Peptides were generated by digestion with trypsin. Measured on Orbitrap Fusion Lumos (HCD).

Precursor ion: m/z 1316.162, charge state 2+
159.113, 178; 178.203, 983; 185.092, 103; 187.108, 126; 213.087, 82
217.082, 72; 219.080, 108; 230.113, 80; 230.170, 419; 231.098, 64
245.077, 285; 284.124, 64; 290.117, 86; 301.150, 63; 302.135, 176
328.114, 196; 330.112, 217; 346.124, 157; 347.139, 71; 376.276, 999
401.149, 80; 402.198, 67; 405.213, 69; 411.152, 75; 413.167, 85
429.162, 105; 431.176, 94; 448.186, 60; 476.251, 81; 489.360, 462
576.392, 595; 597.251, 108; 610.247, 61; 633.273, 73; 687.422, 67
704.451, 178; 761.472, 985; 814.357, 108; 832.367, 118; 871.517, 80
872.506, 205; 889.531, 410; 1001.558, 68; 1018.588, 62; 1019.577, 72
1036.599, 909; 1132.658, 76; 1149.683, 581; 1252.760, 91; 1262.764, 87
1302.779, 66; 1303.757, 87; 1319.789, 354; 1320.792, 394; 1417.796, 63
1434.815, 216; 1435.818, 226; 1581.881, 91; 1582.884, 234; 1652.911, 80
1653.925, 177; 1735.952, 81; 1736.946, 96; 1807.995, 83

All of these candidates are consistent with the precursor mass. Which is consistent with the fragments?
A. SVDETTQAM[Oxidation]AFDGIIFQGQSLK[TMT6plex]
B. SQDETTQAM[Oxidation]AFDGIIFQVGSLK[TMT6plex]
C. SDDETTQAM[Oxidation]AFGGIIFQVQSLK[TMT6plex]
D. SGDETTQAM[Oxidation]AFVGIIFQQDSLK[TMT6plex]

A, peptide SVDETTQAM[Oxidation]AFDGIIFQGQSLK[TMT6plex]. Number of matched b and y ions: 18 for A, 3 for B, 4 for C and 4 for D.

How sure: 0.99
Peak assignments:
a2: 159.113
b2: 187.108
internal-ET-18: 213.087
internal-DE-28: 217.082
internal-AM[Oxidation]: 219.080
internal-TQ: 230.113
intact tag: 230.170
internal-ET: 231.098
internal-DE: 245.077
b3-18: 284.124
internal-AM[Oxidation]A: 290.117
internal-TQA: 301.150
b3: 302.135
internal-DET-18: 328.114
internal-DET: 346.124
internal-QAM[Oxidation]: 347.139
y1: 376.276
internal-TTQA: 402.198
b4-18: 413.167
b4: 431.176
internal-TQAM[Oxidation]: 448.186
y2: 489.360
y3: 576.392
b6: 633.273
y4-17: 687.422
y4: 704.451
y5: 761.472
b8-18: 814.357
b8: 832.367
y6-18: 871.517
y6-17: 872.506
y6: 889.531
y7-18: 1018.588
y7-17: 1019.577
y7: 1036.599
y8-17: 1132.658
y8: 1149.683
y9: 1262.764
y10: 1319.789
y10+i: 1320.792
y11-17: 1417.796
y11: 1434.815
y11+i: 1435.818
y12: 1581.881
y13: 1652.911
y14-64: 1735.952
y14-64+i: 1736.946